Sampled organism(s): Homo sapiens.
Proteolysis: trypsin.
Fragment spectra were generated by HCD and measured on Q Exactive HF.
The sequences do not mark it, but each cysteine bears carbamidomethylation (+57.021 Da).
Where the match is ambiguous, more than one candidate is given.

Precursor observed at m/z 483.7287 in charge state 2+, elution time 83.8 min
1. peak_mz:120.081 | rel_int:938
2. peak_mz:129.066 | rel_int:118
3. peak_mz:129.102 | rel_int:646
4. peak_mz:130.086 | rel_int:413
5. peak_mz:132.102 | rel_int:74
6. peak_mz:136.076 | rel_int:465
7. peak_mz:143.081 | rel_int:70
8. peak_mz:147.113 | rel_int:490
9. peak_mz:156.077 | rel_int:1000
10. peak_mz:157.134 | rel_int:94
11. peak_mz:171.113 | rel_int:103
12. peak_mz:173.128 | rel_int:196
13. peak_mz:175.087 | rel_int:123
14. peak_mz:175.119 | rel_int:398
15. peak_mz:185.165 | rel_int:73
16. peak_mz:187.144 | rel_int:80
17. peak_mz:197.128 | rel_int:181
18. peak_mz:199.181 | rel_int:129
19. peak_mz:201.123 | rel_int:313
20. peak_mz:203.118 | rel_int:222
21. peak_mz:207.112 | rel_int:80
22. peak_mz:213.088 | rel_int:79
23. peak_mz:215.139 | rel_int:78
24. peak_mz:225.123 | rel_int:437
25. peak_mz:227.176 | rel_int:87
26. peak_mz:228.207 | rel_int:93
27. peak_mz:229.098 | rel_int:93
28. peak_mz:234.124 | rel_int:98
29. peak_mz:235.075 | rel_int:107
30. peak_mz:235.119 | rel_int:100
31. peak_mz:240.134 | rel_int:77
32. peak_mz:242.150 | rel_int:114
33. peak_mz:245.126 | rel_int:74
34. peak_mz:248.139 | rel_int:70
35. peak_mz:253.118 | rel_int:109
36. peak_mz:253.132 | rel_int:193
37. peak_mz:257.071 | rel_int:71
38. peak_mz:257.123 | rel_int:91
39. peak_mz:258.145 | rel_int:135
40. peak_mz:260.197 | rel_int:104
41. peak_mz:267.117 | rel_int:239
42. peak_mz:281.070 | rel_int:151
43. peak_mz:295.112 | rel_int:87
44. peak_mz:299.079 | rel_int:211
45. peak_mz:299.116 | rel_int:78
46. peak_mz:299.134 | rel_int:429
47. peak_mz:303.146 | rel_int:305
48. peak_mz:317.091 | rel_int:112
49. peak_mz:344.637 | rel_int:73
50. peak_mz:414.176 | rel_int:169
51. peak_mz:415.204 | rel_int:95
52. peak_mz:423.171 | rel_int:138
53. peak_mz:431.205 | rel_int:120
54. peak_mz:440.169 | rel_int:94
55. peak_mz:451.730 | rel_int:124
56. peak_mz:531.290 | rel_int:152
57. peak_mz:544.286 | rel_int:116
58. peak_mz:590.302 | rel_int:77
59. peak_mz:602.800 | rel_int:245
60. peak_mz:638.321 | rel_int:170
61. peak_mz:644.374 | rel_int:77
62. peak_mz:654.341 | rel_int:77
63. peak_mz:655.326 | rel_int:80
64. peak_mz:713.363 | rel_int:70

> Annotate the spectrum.
| m/z | ion |
|---|---|
| 120.081 | immonium F |
| 156.077 | y(1) |
| 267.117 | a(2) |
| 295.112 | b(2) |
| 303.146 | y(2) |
| 414.176 | y(3)-NH3 |
| 423.171 | b(3) |
| 431.205 | y(3) |
| 451.730 | precursor-CH4SO 2+ |
| 544.286 | y(4) |
| 655.326 | y(5)-NH3 |

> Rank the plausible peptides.
M[+15.9949]FQIQFH
ID confidence: very high

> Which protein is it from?
Cyclin-G-associated kinase (GAK, O14976), residues 664 to 670.